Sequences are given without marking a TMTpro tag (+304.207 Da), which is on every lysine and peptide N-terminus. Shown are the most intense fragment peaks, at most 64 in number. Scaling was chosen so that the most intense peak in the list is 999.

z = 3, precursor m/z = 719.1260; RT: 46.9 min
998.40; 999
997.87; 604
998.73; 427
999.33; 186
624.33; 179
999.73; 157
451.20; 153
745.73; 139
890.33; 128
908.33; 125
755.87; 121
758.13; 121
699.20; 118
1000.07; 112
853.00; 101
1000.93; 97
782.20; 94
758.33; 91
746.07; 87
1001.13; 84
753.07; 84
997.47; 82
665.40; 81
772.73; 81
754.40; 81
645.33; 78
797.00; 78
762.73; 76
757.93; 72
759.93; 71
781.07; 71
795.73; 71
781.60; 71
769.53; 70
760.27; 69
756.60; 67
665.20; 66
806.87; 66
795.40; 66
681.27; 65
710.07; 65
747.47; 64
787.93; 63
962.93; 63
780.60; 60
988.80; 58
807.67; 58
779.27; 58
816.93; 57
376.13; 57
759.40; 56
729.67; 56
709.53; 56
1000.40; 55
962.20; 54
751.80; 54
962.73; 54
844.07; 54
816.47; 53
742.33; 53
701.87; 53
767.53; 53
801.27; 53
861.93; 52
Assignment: AGLVIGKGGETIK
Certainty: 99%
Close rivals: none found
Modifications: only the fixed ones | Calculated monoisotopic mass: 2154.3558 Da | Precursor mass error: +0.2 ppm | Bond coverage: 7 of 12 | Order taken from the database: L3-V4, G6-K7, G8-E10, T11-I12
Peak assignments:
b1: 376.13
y1: 451.20
b7++: 624.33
b4: 645.33
y3: 665.40
y8++: 699.20
b10++: 745.73
y9++: 755.87
b5: 758.33
b5 isotope: 759.40
b12++ or y11-H2O++: 853.00
y11++: 861.93
y12++ or y6-H2O: 890.33
y6: 908.33

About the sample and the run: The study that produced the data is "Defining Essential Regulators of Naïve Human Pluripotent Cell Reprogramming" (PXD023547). The specimen is from Homo sapiens. Digested with trypsin. The spectra come from Orbitrap Fusion Lumos, and fragmentation was by CID. Fragment m/z values are accurate only to about 0.5.